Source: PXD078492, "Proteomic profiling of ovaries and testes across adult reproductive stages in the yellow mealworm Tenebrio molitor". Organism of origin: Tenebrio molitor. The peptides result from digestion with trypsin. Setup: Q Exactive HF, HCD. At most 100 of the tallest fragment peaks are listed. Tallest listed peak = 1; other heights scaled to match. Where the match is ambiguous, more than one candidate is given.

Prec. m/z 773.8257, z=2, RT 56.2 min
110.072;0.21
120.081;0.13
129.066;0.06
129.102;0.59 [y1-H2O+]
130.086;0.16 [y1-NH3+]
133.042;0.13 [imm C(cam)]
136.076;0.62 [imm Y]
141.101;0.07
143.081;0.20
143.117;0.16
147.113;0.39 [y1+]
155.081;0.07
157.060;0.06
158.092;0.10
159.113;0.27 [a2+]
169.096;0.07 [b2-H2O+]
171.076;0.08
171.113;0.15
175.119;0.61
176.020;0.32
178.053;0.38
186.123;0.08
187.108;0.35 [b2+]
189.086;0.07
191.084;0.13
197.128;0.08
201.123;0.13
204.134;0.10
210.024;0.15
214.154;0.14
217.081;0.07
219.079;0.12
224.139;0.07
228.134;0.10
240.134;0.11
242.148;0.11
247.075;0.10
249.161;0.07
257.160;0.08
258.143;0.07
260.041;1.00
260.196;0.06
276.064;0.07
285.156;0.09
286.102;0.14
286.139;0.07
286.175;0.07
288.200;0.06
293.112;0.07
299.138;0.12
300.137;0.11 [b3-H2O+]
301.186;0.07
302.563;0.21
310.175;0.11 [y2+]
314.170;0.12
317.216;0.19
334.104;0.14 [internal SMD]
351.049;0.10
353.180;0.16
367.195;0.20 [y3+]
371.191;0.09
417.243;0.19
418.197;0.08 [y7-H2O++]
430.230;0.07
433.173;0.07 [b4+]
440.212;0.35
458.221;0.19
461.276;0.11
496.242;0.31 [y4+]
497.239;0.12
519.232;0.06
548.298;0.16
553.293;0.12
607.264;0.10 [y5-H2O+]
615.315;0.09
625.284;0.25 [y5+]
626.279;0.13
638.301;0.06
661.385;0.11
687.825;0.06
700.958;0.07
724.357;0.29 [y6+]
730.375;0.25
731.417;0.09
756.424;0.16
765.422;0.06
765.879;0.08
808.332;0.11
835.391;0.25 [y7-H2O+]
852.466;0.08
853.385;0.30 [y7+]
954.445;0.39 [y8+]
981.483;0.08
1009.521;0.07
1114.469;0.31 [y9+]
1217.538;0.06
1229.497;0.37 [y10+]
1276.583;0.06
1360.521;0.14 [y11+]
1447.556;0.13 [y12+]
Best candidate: VSMDC(+57.02)TEVEEGYK - firm
Modifications: carbamidomethylation on C5
Elemental formula: C63H99N15O26S2
Theoretical neutral mass: 1545.6327 Da
Error: +2.7 ppm
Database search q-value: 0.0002
Measured neutral mass: 1545.637 Da
Order not shown by the fragments: none